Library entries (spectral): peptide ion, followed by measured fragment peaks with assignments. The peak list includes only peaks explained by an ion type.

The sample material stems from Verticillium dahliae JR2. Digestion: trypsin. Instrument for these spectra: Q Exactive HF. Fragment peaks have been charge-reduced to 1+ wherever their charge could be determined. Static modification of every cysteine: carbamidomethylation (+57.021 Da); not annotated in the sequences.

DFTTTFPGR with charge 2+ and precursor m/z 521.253
BEGIN PEAKS
74.06 55 = imm. T
88.04 13 = a1
120.08 286 = imm. F
155.08 15 = int(PG)
158.09 17 = y1-NH3
175.12 103 = y1
185.09 89 = int(TT-H2O)
203.10 44 = int(TT)
232.14 19 = y2
235.11 999 = a2
263.10 281 = b2
312.17 145 = y3-NH3
329.19 298 = y3
346.14 78 = b3-H2O
364.15 57 = b3
476.26 228 = y4
559.30 15 = y5-H2O
577.31 395 = y5
678.36 398 = y6
779.40 402 = y7
END PEAKS
Assignment confidence: almost certain, 99%